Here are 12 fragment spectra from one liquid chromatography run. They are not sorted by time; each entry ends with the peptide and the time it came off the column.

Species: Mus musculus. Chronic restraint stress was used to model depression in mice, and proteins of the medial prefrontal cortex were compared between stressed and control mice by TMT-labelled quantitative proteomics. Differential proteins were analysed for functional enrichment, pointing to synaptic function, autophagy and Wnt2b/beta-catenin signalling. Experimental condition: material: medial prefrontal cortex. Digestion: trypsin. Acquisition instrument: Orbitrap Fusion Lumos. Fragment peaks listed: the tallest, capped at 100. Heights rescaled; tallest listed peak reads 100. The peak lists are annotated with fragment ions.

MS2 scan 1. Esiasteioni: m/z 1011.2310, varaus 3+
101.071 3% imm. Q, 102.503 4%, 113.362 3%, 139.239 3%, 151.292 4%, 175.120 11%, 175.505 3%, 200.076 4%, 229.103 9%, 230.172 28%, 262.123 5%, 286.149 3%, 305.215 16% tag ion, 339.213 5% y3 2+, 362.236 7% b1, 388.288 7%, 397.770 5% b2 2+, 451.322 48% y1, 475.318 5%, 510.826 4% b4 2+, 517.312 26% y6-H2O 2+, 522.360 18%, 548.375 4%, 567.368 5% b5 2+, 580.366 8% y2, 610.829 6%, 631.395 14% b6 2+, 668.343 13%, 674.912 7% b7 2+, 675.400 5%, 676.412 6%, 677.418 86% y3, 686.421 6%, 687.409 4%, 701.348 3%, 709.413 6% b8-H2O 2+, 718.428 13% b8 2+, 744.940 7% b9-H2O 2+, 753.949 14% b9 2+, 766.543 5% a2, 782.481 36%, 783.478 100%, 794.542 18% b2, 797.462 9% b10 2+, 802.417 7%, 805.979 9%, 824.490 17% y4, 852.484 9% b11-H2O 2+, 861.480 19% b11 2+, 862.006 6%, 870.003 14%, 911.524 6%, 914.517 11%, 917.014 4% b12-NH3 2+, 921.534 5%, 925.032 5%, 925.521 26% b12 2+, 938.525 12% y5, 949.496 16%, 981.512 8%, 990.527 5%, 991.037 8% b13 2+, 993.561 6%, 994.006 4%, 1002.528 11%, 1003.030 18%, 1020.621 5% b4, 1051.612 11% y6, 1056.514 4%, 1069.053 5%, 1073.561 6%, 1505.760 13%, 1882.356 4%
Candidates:
- (+304.21)-GK(+304.21)PELQSSASQQMLNFPEK(+304.21) | confident
Eluted at 39.7 min

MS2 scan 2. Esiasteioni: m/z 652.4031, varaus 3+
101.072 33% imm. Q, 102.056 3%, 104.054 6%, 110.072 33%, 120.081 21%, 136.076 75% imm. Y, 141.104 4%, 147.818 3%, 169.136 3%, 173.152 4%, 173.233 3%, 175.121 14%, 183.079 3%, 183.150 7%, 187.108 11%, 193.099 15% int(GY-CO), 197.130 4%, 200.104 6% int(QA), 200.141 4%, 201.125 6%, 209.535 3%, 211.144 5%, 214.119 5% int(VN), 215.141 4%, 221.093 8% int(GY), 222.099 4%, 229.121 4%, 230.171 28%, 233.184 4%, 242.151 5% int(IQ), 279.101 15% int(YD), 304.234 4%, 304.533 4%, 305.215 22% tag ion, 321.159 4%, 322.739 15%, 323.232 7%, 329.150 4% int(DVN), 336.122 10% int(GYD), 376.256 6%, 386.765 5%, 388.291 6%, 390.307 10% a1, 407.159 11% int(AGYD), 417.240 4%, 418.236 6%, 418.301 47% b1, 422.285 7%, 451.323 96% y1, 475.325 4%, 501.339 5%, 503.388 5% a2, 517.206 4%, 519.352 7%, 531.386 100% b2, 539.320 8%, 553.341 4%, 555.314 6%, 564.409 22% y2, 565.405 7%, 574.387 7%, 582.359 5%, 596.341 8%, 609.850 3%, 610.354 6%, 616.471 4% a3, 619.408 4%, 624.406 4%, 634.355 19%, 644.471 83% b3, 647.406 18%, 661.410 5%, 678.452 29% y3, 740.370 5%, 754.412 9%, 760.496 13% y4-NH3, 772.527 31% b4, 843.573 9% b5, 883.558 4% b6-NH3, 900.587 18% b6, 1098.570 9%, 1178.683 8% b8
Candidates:
- (+304.21)-LLIQAGYDVNIK(+304.21) | confident
Eluted at 49.0 min

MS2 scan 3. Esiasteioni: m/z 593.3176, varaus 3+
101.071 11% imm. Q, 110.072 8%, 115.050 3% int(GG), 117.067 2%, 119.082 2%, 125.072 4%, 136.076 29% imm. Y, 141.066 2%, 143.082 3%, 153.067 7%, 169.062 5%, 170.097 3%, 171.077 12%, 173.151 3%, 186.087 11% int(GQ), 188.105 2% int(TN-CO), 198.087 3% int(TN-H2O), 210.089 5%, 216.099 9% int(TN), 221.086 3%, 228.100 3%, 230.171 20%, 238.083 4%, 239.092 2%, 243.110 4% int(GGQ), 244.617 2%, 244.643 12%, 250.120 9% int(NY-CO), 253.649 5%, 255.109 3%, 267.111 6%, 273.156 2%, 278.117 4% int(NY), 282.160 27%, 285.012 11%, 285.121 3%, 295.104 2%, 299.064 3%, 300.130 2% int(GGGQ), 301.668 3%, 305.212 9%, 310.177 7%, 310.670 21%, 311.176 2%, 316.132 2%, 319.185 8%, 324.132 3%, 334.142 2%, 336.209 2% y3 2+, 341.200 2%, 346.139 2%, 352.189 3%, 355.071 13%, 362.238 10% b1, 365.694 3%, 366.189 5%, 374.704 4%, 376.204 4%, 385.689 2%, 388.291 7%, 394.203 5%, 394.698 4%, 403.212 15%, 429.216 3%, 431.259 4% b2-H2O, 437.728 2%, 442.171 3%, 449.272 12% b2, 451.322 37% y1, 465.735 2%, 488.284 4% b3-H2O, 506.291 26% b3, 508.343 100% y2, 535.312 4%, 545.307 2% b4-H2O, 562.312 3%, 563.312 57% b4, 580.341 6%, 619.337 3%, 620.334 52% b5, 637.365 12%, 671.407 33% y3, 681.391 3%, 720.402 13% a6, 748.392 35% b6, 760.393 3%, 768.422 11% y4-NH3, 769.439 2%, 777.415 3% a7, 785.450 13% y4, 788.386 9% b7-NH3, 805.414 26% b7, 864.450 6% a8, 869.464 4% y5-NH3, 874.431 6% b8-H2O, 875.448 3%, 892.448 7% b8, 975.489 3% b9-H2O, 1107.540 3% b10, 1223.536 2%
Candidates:
- (+304.21)-GSGGGQGSTNYGK(+304.21) | confident
Eluted at 21.8 min

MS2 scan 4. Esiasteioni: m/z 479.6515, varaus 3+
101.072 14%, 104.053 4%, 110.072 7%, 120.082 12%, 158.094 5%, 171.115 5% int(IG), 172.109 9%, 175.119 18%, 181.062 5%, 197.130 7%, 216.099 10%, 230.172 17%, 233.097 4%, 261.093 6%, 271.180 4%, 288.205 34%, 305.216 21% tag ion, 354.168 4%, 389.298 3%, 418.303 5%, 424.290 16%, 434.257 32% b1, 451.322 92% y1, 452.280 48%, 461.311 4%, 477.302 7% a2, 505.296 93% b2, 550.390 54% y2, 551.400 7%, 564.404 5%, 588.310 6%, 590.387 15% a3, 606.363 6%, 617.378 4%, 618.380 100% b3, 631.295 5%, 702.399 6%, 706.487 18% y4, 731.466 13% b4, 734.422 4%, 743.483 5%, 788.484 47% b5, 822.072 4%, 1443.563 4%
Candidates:
- (+304.21)-EAIIGVVK(+304.21) | confident
Eluted at 39.7 min

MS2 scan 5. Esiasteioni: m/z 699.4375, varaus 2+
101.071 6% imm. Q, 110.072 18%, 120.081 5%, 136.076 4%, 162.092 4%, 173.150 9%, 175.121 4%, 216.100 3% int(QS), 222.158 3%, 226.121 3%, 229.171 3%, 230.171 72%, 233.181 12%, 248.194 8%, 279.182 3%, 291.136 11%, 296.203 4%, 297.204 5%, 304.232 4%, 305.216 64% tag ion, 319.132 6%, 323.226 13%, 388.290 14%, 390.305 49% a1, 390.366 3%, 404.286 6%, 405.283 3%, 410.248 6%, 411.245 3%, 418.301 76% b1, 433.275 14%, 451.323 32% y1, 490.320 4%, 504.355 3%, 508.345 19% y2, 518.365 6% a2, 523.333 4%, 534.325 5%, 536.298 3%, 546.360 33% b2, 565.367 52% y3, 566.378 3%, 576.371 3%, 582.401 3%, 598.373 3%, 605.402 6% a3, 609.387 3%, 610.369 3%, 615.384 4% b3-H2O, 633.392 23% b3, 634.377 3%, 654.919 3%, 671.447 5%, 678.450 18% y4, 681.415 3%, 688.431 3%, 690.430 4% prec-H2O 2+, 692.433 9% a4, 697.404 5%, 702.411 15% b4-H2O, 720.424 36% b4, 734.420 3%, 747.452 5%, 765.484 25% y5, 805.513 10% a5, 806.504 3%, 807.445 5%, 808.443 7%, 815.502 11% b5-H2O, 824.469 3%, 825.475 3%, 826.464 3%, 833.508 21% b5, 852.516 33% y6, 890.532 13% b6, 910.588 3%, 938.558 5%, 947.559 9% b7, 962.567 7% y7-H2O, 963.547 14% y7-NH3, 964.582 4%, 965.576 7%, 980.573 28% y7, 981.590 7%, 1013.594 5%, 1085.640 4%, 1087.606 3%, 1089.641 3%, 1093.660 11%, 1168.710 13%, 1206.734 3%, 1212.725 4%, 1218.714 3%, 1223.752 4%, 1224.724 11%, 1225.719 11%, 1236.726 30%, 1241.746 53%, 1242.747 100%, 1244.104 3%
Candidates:
- (+304.21)-IQSSLGGK(+304.21) | confident
Eluted at 30.8 min

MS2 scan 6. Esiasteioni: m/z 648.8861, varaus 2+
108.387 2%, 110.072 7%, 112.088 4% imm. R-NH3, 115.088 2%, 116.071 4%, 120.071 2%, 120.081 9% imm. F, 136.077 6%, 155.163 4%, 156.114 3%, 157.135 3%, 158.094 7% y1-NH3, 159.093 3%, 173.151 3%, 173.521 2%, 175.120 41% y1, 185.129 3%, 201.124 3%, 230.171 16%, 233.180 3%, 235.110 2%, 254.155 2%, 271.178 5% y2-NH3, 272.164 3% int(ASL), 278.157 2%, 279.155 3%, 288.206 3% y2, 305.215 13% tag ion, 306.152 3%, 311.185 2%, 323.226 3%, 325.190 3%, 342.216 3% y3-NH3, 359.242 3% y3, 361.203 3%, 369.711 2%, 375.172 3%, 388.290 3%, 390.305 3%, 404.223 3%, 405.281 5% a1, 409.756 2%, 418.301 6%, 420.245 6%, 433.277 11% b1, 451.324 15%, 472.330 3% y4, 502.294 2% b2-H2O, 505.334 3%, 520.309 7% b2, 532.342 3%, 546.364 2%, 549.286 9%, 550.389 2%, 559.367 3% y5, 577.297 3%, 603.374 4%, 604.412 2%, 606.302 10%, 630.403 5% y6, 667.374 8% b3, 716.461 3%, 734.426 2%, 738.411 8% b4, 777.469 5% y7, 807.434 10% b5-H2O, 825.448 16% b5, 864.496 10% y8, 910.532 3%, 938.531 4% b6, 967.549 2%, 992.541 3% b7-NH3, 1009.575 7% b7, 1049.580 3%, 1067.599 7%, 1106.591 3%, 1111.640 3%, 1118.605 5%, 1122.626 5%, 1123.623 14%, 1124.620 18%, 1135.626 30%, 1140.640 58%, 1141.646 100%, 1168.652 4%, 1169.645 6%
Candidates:
- (+304.21)-QSFASLALR | confident
Eluted at 39.9 min

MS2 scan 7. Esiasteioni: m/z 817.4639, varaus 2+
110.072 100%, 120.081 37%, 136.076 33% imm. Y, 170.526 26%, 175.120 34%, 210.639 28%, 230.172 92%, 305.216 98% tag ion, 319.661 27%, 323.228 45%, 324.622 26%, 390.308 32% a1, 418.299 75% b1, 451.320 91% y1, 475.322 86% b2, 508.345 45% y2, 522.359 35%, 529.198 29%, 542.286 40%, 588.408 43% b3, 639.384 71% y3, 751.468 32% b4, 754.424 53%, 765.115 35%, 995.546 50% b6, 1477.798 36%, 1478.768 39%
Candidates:
- (+304.21)-LGIYEDMGK(+304.21) | confident
Eluted at 43.2 min

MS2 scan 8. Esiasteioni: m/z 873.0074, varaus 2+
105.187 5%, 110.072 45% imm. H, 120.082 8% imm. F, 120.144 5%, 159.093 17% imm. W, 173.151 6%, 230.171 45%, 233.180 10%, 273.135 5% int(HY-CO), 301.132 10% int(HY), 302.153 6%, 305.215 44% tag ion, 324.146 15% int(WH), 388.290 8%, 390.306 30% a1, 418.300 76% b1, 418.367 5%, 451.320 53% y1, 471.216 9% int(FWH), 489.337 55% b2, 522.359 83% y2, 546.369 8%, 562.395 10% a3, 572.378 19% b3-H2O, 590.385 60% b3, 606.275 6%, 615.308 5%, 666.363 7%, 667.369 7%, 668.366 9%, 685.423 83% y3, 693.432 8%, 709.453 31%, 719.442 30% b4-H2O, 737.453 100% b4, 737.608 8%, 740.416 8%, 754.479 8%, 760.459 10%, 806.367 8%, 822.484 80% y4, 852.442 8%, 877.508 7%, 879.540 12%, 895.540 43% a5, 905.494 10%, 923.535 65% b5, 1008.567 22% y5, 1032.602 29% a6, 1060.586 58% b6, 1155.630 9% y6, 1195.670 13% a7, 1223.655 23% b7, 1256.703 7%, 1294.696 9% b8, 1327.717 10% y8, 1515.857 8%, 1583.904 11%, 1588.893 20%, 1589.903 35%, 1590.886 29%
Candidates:
- (+304.21)-LATFWHYAK(+304.21) | confident
Eluted at 45.8 min

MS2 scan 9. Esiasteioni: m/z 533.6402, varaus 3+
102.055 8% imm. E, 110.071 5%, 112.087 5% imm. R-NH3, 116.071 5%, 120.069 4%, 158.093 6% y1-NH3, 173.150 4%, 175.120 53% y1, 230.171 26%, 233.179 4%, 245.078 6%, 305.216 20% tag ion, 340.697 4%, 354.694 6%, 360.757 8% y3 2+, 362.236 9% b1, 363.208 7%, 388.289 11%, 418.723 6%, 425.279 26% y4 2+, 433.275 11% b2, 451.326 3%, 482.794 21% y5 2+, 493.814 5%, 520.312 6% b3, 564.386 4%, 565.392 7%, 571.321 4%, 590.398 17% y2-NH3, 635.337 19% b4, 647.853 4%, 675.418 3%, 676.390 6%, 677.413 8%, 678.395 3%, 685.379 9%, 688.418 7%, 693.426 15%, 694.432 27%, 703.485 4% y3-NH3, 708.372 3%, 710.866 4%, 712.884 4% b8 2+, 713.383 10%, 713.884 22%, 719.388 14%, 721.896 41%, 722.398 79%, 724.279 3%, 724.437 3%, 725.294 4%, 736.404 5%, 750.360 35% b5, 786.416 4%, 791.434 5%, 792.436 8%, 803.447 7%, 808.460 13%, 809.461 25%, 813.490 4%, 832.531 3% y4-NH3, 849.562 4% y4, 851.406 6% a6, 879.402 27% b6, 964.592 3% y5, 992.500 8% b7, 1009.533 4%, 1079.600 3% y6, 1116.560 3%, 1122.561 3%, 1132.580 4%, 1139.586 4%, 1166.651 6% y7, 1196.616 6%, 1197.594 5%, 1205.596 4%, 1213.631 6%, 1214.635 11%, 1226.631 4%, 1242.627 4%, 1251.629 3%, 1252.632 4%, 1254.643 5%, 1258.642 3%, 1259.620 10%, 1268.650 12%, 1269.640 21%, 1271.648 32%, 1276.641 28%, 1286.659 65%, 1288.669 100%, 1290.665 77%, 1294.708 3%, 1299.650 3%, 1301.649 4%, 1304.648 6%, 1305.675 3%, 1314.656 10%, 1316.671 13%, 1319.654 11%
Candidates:
- (+304.21)-GASDDEIK(+304.21)R | confident
Eluted at 21.4 min

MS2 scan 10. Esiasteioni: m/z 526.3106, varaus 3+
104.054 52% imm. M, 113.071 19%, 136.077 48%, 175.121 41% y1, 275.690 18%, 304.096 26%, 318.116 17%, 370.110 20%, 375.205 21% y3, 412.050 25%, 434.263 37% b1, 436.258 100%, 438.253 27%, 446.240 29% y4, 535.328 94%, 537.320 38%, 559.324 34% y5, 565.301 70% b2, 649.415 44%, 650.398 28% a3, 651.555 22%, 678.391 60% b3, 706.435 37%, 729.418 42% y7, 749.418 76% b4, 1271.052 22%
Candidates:
- (+304.21)-EMLAVAVLAAER | confident
Eluted at 53.5 min

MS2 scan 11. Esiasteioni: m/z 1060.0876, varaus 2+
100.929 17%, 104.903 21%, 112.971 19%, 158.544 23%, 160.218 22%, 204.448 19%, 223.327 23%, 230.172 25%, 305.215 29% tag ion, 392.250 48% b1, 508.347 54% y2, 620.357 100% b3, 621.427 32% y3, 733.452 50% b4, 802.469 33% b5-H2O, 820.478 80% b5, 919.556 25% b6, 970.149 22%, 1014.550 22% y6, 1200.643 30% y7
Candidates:
- (+304.21)-SLDISVWDYDIGK(+304.21) | confident
Eluted at 54.5 min

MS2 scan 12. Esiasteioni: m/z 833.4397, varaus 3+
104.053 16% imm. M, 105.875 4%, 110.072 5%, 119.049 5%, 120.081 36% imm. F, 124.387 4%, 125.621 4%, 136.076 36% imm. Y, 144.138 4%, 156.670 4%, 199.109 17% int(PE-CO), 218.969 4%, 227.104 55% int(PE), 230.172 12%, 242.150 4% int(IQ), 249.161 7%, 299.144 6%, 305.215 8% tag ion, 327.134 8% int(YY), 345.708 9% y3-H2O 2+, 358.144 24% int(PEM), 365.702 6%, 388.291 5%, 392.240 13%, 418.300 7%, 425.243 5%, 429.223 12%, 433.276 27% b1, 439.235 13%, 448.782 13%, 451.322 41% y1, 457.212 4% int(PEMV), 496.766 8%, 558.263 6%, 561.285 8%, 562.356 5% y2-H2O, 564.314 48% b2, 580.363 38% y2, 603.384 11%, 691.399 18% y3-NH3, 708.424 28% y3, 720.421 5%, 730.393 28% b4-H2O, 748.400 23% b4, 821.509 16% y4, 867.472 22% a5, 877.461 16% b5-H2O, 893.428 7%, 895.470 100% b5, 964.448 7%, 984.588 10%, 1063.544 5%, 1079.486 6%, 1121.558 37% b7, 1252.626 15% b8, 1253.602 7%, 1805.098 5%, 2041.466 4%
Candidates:
- (+304.21)-QMPSFPEMVYYIQEK(+304.21) | confident
Eluted at 58.0 min